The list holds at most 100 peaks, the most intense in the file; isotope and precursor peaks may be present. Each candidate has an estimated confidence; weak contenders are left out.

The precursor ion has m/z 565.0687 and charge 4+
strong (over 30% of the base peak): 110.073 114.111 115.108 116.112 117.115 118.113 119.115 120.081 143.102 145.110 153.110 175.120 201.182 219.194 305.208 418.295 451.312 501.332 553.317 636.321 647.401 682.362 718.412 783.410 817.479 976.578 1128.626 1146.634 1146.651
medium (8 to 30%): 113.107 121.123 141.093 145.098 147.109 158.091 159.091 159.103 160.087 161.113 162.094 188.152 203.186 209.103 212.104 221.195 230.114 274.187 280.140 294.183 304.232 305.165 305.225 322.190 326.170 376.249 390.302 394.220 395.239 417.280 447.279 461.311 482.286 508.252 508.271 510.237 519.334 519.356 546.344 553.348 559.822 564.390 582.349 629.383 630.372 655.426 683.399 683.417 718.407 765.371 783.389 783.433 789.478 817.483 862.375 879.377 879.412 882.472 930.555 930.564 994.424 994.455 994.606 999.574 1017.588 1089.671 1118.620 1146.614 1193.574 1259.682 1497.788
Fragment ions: 175.120 [y1 +R], 322.190 [y2 +F], 508.271 [y3 +W], 636.321 [y4 +Q], 765.371 [y5 +E], 879.412 [y6 +N], 994.424 [y7 +D], 1497.788 [y9 +AK(itraq8)], 418.295 [b1 +(itraq8)-I], 519.334 [b2 +T], 647.401 [b3 +Q], 158.091 [y1-17], 305.165 [y2-17], 862.375 [y6-17], 501.332 [b2-18], 629.383 [b3-18], 630.372 [b3-17], 390.302 [a1], 159.091 [imm(W)], 113.107 [reporter], 114.111 [reporter], 115.108 [reporter], 116.112 [reporter], 117.115 [reporter], 118.113 [reporter], 119.115 [reporter], 121.123 [reporter]
Possible sequences:
#1 (itraq8)-ITQIAK(itraq8)DNEQWFR (confidence 0.99)
Modifications: an iTRAQ 8-plex tag on the N-terminus and an iTRAQ 8-plex tag on K6 | Calculated mass: 2256.2476 Da | Share of listed intensity explained: 37% | Bond coverage: 11 of 12

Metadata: Organism(s): Mus musculus. The sample: material: cultured fibroblast cells; time: 24 h treatment; medium: DMEM with 10% fetal bovine serum; mixed in run: normal NIH-3T3 and Ras-transformed NIH-3T3 cells treated with vehicle (DMSO), geldanamycin, PU-H71 or pochoxime A. The proteins underwent trypsin digestion. The data come from TripleTOF 5600.